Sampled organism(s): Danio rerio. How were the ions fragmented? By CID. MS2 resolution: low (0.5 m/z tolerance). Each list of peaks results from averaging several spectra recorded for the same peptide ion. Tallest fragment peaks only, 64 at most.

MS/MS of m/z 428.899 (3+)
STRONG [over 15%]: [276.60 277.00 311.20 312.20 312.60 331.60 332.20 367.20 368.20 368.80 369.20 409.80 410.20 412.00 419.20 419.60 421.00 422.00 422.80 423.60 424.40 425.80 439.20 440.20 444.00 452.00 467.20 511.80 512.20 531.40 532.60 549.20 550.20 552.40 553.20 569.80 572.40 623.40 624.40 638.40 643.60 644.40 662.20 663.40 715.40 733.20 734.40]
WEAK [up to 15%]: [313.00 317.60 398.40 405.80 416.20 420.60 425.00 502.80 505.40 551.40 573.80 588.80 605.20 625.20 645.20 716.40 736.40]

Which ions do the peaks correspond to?
y3 (439.20) | y4 (552.40) | y5 (623.40) | y6 (736.40) | y6^2+ (368.80) | y10^2+ (511.80) | b6 (549.20) | b7 (662.20) | b7^2+ (331.60) | b8^2+ (367.20) | b10^2+ (505.40) | b11^2+ (569.80) | y3 iso1 (440.20) | y5 iso1 (624.40)

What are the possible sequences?
  VYGTGALALYEK (0.99)

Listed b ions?
b6, b7, b8, b10 and b11.

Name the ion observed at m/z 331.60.
The annotation at m/z 331.60 is b7^2+, which stands for the first 7 residues (VYGTGAL), charge 2+.